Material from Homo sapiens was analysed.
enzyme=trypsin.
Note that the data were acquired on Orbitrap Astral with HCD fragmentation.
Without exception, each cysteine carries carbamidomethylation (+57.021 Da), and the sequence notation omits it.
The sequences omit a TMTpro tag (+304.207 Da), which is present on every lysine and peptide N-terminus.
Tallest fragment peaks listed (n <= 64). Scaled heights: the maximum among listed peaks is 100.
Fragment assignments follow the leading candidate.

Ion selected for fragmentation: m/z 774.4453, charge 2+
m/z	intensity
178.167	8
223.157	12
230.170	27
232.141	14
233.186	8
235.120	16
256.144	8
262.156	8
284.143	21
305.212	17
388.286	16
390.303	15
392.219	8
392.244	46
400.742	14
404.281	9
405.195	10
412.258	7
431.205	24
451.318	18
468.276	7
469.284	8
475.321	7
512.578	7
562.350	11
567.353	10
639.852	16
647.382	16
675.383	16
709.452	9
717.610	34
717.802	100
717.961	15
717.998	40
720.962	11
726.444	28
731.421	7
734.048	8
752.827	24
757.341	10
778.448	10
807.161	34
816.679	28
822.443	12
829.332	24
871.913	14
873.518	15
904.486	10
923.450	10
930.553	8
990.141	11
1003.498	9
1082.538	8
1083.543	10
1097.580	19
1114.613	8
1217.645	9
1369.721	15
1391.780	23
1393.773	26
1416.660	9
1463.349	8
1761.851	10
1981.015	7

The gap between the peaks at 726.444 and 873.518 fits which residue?
The separation is 147.074, consistent with phenylalanine (F) at residue mass 147.068.

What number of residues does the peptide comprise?
The peptide is 7 residues long.

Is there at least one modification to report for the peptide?
Modifications to report: none.

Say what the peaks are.
451.318: y1 +K, 726.444: y3 +FQ, 873.518: y4 +F, 392.244: b1 +S, 675.383: b3 +PW, 822.443: b4 +F, 1097.580: b6 +FQ, 562.350: y2-NH3, 647.382: a3, 305.212: cleaved tag

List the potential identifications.
SPWFFQK
Confidence in the match: very likely

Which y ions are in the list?
y1, y3 and y4.

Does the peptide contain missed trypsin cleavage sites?
It has none.